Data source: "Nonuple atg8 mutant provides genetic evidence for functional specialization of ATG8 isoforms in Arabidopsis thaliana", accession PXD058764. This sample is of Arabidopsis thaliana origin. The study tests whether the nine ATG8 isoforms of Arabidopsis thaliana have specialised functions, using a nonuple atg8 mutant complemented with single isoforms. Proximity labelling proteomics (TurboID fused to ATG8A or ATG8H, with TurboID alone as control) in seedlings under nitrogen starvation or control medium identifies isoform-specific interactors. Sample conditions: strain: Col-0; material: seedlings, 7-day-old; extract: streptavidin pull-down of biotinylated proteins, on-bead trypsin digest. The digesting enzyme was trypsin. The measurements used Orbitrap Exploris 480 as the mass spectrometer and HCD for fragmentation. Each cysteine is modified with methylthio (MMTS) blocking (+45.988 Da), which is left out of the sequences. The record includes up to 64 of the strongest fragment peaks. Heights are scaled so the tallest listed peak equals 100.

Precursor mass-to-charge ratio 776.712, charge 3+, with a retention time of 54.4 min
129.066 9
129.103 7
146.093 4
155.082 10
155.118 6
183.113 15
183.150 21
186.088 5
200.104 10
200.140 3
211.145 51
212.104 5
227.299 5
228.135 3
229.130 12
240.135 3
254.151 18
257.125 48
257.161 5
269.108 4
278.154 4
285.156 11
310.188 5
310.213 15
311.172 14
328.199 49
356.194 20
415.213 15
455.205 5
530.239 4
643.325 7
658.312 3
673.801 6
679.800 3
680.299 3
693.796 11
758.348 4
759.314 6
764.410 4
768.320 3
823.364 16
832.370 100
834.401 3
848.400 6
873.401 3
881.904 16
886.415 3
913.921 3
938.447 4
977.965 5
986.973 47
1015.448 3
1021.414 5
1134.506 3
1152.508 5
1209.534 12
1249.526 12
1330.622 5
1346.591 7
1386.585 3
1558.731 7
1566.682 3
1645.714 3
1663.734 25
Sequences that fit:
#1 GAAGVPLVPGYHGHEQDIDHMK	99%
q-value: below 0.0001
Measured neutral mass: 2327.114 Da
Cleavage: one end was not made by the enzyme
Order not shown by the fragments: G1-A2, G10-Y11, M21-K22
Fragment matches:
m/z 278.154: y2
m/z 415.213: y3
m/z 530.239: y4
m/z 643.325: y5
m/z 758.348: y6
m/z 886.415: y7
m/z 1015.448: y8
m/z 1152.508: y9
m/z 1209.534: y10
m/z 1346.591: y11
m/z 673.801: y11^2+
m/z 1566.682: y13
m/z 1663.734: y14
m/z 832.370: y14^2+
m/z 881.904: y15^2+
m/z 938.447: y16^2+
m/z 986.973: y17^2+
m/z 129.066: b2
m/z 200.104: b3
m/z 257.125: b4
m/z 356.194: b5
m/z 129.103: y1-H2O
m/z 1134.506: y9-H2O
m/z 1645.714: y14-H2O
m/z 823.364: y14-H2O^2+
m/z 977.965: y17-H2O^2+
m/z 834.401: b17-H2O^2+
m/z 229.130: a4
m/z 328.199: a5
m/z 155.082: int. PG
m/z 183.150: int. PL-CO
m/z 211.145: int. PL
m/z 228.135: int. AGV
m/z 254.151: int. GVP
m/z 269.108: int. HM
m/z 310.213: int. VPL
m/z 455.205: int. PGYH